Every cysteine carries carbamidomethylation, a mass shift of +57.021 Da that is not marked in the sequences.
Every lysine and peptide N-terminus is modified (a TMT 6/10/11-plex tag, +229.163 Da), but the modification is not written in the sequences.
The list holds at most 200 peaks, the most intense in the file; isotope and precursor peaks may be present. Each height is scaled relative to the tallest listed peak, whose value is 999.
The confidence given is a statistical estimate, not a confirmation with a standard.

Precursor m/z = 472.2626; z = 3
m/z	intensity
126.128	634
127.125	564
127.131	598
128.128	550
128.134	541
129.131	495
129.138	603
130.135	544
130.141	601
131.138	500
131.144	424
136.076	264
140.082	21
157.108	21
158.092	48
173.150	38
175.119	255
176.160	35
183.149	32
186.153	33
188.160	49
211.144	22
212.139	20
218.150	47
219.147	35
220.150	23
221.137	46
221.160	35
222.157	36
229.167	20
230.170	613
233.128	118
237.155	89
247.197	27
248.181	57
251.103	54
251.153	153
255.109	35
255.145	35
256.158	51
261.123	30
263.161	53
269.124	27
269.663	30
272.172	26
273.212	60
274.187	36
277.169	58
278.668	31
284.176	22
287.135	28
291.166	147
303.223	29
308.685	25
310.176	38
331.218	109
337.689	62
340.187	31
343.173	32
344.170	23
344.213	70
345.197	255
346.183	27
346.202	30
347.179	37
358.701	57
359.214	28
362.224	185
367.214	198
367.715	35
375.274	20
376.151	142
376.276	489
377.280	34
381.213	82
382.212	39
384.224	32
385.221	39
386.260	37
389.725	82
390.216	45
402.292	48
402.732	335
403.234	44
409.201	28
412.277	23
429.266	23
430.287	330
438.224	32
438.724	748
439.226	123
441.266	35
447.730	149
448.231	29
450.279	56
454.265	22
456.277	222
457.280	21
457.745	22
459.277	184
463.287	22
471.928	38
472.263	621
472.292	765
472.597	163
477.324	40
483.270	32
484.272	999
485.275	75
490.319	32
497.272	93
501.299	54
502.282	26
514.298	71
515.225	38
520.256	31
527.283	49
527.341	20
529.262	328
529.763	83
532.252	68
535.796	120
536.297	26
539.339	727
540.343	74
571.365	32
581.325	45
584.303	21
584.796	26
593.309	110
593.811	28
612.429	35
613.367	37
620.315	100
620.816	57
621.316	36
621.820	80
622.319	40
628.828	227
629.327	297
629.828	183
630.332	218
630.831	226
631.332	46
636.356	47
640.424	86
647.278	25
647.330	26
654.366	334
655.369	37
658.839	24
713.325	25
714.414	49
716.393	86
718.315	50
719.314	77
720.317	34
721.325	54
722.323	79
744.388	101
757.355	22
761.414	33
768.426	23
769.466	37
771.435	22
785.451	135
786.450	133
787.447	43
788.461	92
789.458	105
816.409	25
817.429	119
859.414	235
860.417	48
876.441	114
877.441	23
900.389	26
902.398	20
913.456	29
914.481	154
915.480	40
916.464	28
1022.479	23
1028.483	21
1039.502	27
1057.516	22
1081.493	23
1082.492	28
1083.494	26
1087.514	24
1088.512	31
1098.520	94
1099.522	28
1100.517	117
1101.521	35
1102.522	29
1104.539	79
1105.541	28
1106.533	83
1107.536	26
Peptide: DRPYDYK
Confidence in the match: high
Bonds covered: 6 of 6; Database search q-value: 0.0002; Organism: Rattus norvegicus; Precursor neutral mass: 1413.766 Da
Annotated peaks:
* 126.128 = tag reporter
* 127.125 = tag reporter
* 127.131 = tag reporter
* 128.128 = tag reporter
* 128.134 = tag reporter
* 129.131 = tag reporter
* 129.138 = tag reporter
* 130.135 = tag reporter
* 130.141 = tag reporter
* 131.138 = tag reporter
* 131.144 = tag reporter
* 136.076 = Y immonium
* 230.170 = cleaved tag
* 233.128 = internal PY-CO
* 251.153 = b2++
* 261.123 = internal PY
* 291.166 = b3-NH3++
* 345.197 = b1
* 346.202 = b1 isotope
* 376.151 = internal PYD
* 376.276 = y1
* 377.280 = y1 isotope
* 381.213 = b4++
* 438.724 = b5++
* 439.226 = b5++ isotope
* 457.745 = y5++
* 472.263 = parent+++
* 472.597 = parent+++ isotope
* 484.272 = b2-NH3
* 485.275 = b2-NH3 isotope
* 501.299 = b2
* 520.256 = b6++
* 527.283 = y6-NH3++
* 532.252 = internal RPYD
* 535.796 = y6++
* 536.297 = y6++ isotope
* 539.339 = y2
* 540.343 = y2 isotope
* 581.325 = b3-NH3
* 636.356 = y3-H2O
* 654.366 = y3
* 655.369 = y3 isotope
* 744.388 = b4-NH3
* 761.414 = b4
* 817.429 = y4
* 859.414 = b5-NH3
* 860.417 = b5-NH3 isotope
* 876.441 = b5
* 877.441 = b5 isotope
* 914.481 = y5
* 915.480 = y5 isotope
* 1022.479 = b6-NH3
* 1039.502 = b6

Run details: Sample source (organism): Rattus norvegicus. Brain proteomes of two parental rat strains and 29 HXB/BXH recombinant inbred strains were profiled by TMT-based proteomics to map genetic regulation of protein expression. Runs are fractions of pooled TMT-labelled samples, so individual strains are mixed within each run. Sample conditions: material: whole brain. Cleavage enzyme: trypsin. MS/MS on Orbitrap Fusion, fragmentation by HCD.